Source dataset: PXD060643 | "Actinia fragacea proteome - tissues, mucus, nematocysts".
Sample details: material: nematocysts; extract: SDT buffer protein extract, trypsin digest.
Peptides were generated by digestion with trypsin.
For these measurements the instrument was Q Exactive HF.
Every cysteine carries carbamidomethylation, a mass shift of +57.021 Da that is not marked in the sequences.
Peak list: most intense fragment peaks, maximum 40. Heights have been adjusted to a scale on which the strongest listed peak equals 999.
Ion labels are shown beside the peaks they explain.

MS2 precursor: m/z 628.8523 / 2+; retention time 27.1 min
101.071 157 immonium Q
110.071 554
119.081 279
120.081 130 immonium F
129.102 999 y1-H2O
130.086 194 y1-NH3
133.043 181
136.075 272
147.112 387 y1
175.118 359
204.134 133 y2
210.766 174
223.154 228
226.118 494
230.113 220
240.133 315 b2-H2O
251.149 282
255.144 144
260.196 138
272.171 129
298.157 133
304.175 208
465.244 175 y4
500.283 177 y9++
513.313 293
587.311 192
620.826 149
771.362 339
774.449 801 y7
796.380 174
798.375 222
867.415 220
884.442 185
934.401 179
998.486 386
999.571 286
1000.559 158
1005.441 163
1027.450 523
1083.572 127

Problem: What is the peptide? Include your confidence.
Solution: KEPQPLVFNGK
Probability correct: 99%
Not ruled out: none